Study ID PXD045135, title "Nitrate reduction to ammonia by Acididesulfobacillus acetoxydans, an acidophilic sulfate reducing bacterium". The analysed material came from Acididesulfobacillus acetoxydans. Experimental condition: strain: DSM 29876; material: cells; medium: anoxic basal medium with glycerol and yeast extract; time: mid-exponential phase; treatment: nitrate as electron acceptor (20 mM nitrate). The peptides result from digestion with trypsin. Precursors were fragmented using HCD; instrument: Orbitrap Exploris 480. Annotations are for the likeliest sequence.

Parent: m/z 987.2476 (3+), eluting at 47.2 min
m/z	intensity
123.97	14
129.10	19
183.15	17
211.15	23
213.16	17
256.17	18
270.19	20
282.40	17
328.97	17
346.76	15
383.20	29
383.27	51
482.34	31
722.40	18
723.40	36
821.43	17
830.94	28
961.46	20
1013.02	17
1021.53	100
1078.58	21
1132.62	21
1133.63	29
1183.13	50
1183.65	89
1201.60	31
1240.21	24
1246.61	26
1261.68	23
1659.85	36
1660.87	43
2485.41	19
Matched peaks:
y11 1261.68
y15 1659.85
y19++ 1021.53
y22++ +PLL 1183.13
b2 +VL 213.16
b4 +LG 383.27
b5 +V 482.34
y1-H2O 129.10
y15-H2O++ 821.43
y19-NH3++ 1013.02
y15 13C 1660.87
Candidate sequences:
1) VLLGVLPLLPGLDPEATPAENSSLIFRK (high, 90%)
Chemical formula: C137H227N33O39 | Calculated monoisotopic mass: 2958.6794 Da | Bonds covered: 7 of 27 | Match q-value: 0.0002 | Taxon: Acididesulfobacillus acetoxydans | Observed mass: 2958.721 Da